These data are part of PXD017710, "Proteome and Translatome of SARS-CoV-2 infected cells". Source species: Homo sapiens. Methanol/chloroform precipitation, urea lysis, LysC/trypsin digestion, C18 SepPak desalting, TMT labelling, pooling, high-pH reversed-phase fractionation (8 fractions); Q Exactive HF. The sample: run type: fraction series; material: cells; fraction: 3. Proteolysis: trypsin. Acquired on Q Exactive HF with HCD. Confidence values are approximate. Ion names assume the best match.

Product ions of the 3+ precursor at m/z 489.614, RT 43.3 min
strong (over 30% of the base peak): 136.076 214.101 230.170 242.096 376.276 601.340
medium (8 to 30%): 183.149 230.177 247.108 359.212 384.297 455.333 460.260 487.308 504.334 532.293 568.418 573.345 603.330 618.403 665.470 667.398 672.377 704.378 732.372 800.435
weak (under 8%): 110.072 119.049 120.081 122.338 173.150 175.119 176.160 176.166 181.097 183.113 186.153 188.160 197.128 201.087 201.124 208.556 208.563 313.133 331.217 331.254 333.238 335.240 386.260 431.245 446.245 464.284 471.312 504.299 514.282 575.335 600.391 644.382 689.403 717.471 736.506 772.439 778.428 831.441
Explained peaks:
imm(Y): 136.08
whole tag: 230.17
a1: 331.22
b1: 359.21
y1: 376.28
a2: 460.26
y2-NH3: 487.31
y2: 504.33
a3: 573.35
b3: 601.34
a4: 644.38
y3: 667.40
b4: 672.38
a5: 772.44
y4-NH3: 778.43
b5: 800.44
Peptide: (tmt)-EELAQYQK(tmt) - 0.98
Modifications: a TMT 6/10/11-plex tag on the N-terminus and a TMT 6/10/11-plex tag on K8
Formula: C60[13C]8H109N13[15N]2O20
Calculated mass: 1465.8182 Da
Intensity explained: 51%
Cleavages seen: 6 of 7
From protein: Structural maintenance of chromosomes protein 3 (SMC3, Q9UQE7)
Protein positions: 208-215
Observed mass: 1465.820 Da
Residues the ladder does not order: E2-L3